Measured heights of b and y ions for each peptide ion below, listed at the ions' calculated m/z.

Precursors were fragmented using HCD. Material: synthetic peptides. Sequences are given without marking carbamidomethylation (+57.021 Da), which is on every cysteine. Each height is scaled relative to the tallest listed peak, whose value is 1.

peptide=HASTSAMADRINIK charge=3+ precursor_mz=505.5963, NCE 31
[105.055]=0.01 b2(2+)
[209.103]=0.37 b2
[278.130]=0.03 b6(2+)
[296.135]=0.04 b3
[322.216]=0.33 y5(2+)
[343.650]=0.09 b7(2+)
[379.169]=0.14 b8(2+)
[379.730]=0.15 y6(2+)
[397.183]=0.05 b4
[415.248]=0.21 y7(2+)
[436.682]=0.02 b9(2+)
[480.768]=0.15 y8(2+)
[484.215]=0.14 b5
[516.287]=0.06 y9(2+)
[555.252]=1.00 b6
[559.803]=0.07 y10(2+)
[610.327]=0.05 y11(2+)
[643.425]=0.36 y5
[653.843]=0.12 y12(2+)
[686.293]=0.35 b7
[689.361]=0.07 y13(2+)
[757.330]=0.05 b8
[758.452]=0.57 y6
[829.489]=0.54 y7
[872.357]=0.30 b9
[960.530]=0.13 y8
[1031.567]=0.04 y9
[1118.599]=0.04 y10

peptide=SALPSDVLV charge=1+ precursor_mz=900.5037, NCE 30
[159.076]=0.06 b2
[231.170]=0.10 y2
[272.160]=0.15 b3
[571.272]=0.16 b6
[629.350]=1.00 y6
[670.341]=0.57 b7
[742.435]=0.20 y7
[783.425]=0.16 b8

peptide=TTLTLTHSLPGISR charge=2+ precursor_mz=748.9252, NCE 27
[175.119]=0.06 y1
[203.103]=0.13 b2
[262.151]=0.11 y2
[316.187]=0.08 b3
[375.235]=0.02 y3
[417.234]=0.25 b4
[432.257]=0.05 y4
[433.746]=0.14 y8(2+)
[484.270]=0.15 y9(2+)
[484.774]=0.03 b9(2+)
[529.309]=0.80 y5
[530.318]=0.18 b5
[540.812]=0.16 y10(2+)
[591.336]=0.44 y11(2+)
[631.366]=0.08 b6
[642.393]=0.26 y6
[647.878]=0.52 y12(2+)
[698.401]=0.11 y13(2+)
[729.425]=0.77 y7
[768.425]=0.13 b7
[855.457]=0.19 b8
[866.484]=0.95 y8
[967.532]=1.00 y9
[968.541]=0.46 b9
[1065.594]=0.02 b10
[1080.616]=0.33 y10
[1181.664]=0.24 y11
[1235.699]=0.06 b12
[1294.748]=0.08 y12
[1322.731]=0.02 b13